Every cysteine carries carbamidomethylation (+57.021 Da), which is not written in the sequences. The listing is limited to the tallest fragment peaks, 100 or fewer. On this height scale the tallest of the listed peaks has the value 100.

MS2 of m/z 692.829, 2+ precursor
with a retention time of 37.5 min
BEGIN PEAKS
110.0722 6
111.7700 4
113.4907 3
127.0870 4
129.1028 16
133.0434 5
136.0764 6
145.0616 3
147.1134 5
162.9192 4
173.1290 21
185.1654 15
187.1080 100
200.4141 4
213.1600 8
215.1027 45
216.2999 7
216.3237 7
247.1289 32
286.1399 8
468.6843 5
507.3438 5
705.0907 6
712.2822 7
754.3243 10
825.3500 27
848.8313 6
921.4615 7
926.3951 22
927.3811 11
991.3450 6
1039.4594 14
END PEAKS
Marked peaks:
247.13 y2 +LD
215.10 b2 +DV
286.14 b3 +A
1039.46 b10
187.11 a2
185.17 int LV-CO
213.16 int LV
110.07 imm(H)
133.04 imm(C(cam))
First choice: DVACGANHTLVLD
Certainty: fair, 70%
Observed mass: 1383.643 Da

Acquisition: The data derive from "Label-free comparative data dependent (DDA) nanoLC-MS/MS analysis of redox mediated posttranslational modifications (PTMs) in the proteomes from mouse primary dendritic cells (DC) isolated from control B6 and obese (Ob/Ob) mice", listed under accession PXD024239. The sample originates from Mus musculus. The digest was prepared with trypsin. Spectra were acquired on Q Exactive HF.